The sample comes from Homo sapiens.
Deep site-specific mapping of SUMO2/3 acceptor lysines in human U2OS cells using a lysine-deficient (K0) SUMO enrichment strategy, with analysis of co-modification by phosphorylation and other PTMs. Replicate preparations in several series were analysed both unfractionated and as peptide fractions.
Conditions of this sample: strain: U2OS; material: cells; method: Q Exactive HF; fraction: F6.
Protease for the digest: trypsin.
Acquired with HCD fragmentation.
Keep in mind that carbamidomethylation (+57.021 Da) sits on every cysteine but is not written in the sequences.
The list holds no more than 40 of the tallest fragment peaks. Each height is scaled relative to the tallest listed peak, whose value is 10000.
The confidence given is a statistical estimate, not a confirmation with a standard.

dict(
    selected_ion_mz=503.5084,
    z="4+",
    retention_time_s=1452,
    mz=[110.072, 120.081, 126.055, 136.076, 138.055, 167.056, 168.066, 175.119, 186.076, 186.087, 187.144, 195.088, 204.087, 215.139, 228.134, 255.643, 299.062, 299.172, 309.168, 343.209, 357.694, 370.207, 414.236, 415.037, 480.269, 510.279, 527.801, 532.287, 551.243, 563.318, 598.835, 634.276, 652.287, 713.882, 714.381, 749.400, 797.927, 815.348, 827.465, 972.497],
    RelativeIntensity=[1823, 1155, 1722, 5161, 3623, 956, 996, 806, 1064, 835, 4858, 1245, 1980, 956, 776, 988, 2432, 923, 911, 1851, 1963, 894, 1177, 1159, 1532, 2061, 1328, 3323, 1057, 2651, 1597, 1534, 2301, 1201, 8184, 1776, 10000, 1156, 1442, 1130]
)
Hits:
1. GHPAGMTYAANILPHHPAR | 0.99
PTMs: none | Mass error: +1.9 ppm | Bonds covered: 12 of 18 | Protein match: Acid-sensing ion channel 1 (ASIC1, P78348) | Residues: 502-520
Matched peaks:
  714.38 y6
  136.08 immonium Y
  563.32 y10++
  652.29 b7
  357.69 y6++
  343.21 y3
  110.07 immonium H
  598.84 y11++
  634.28 b7-H2O
  480.27 y4
  827.47 y7
  527.80 y9++
  195.09 b2
  414.24 y7++
  815.35 b8
  551.24 b6
  299.17 ANI internal
  309.17 y5++
  370.21 AANI internal
  186.09 AN internal
  175.12 y1
  228.13 NI internal